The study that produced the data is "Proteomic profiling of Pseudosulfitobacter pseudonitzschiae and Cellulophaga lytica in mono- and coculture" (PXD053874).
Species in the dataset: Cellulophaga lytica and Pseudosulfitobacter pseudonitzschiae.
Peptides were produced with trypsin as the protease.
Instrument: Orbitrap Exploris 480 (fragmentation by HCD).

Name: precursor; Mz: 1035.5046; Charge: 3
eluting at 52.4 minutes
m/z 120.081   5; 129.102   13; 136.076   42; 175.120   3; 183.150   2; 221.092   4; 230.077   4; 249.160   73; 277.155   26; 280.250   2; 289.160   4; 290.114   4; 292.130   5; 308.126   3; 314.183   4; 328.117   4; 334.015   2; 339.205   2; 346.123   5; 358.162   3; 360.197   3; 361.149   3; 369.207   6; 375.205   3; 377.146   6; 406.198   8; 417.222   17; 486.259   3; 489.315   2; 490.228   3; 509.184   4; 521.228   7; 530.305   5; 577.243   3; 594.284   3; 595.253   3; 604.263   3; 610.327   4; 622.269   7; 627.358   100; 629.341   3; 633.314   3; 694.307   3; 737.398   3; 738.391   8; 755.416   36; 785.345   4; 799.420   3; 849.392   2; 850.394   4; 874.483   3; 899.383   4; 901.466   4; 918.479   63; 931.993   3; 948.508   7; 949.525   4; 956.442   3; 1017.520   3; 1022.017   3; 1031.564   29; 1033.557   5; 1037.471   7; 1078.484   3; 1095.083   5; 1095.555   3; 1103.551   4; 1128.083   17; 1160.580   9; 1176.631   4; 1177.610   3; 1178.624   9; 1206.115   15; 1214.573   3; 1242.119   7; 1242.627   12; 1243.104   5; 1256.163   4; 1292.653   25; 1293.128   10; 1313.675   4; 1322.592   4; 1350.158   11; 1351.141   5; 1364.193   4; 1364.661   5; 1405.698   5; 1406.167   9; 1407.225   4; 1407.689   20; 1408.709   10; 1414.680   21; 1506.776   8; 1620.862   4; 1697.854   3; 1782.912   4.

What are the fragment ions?
y1 +R (175.120), y2 +N (289.160), y3 +A (360.197), y4 +G (417.222), y5 +I (530.305), y6 +P (627.358), y6++ (314.183), y7 +Q (755.416), y8 +Y (918.479), y9 +L (1031.564), y10 +F (1178.624), y11 +N (1292.653), y12 +D (1407.689), y13 +V (1506.776), y15++ +KL (874.483), y16++ +D (931.993), y19++ +DDL (1103.551), y20++ +N (1160.580), y21++ +Y (1242.119), y23++ +DT (1350.158), y24++ +E (1414.680), b2 +YI (277.155), b3 +E (406.198), b4 +D (521.228), b5 +T (622.269), b6 +Y (785.345), b7 +N (899.383), b14++ (849.392), b17++ +DNF (1037.471), y6-NH3 (610.327), y7-NH3 (738.391), y8-NH3 (901.466), y24-NH3++ (1406.167), b5-H2O (604.263), b23-NH3++ (1364.661), a2 (249.160), internal-ND (230.077), internal-YQ (292.130), internal-EDT-H2O (328.117), internal-QPI (339.205), internal-EDT (346.123), internal-IED (358.162), internal-NFL (375.205), internal-DNF (377.146), internal-DNFL (490.228), internal-EDTY (509.184), Imm-F (120.081), Imm-Y (136.076), y21++ M+1 (1242.627)

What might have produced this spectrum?
YIEDTYNDDLDKLVDNFLYQPIGANR
Chance of being right: 99%
Likely co-fragmented peptide: YGSATDVGVPDFIEFMAKDIPAYQTQLK/3 at m/z 1035.51, with b2 (221.092), b3 (308.126), b7 (694.307), b9 (850.394), y10 (1176.631), y15 (1782.912)